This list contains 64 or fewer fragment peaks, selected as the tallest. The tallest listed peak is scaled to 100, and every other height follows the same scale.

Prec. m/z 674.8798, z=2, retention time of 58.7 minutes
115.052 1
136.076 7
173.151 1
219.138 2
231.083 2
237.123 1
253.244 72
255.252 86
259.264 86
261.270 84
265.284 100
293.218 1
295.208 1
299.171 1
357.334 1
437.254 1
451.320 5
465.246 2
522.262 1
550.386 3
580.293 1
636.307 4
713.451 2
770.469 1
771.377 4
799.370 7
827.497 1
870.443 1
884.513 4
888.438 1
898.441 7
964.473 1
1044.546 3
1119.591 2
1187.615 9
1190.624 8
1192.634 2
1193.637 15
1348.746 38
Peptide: [TMTpro]-C[Carbamidomethyl]GGGYVK[TMTpro]
Match confidence: probable, 90%
Chemical formula: C47[13C]14H99N11[15N]4O16S
Precursor error: -1.2 ppm
Bond coverage: 6 of 6
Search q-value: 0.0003
Stretches of unproven order: none
Peak annotations:
* 451.320 = y1
* 550.386 = y2
* 713.451 = y3
* 770.469 = y4
* 827.497 = y5
* 884.513 = y6
* 465.246 = b1
* 522.262 = b2
* 636.307 = b4
* 799.370 = b5
* 898.441 = b6
* 437.254 = a1
* 771.377 = a5
* 870.443 = a6
* 1348.746 = parent
* 136.076 = imm(Y)

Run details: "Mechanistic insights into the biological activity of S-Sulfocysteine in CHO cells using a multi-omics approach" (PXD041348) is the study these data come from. Derived from Cricetulus griseus. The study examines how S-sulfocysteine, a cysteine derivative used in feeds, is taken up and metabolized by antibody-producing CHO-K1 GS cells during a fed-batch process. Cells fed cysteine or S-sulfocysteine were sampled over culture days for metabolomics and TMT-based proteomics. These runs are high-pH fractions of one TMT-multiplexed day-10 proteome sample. Recorded for this sample: run type: fraction series; strain: CHO-K1 GS; material: cells; extract: tryptic peptides, high pH reversed-phase fraction; fraction: fraction 3. Digestion of the proteins employed trypsin. Instrument of acquisition: timsTOF Pro.